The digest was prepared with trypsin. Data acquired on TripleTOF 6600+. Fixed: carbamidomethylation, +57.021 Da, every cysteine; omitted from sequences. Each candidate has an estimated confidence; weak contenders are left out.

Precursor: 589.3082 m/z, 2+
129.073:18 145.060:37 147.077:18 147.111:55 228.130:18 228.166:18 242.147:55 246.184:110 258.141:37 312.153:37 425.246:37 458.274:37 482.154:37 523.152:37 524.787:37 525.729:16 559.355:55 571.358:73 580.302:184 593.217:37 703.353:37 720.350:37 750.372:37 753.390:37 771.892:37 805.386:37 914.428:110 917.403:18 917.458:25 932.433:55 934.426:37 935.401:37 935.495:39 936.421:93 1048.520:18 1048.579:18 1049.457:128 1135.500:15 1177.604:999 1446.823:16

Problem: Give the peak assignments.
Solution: 147.111 = y1, 246.184 = y2, 524.787 = y9(2+), 580.302 = precursor-18(2+), 720.350 = b6, 750.372 = y6, 914.428 = b8-18, 917.458 = y8-18, 932.433 = b8, 935.495 = y8, 1048.579 = y9

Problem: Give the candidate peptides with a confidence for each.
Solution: EIGKEYPDVK (prob. 99%)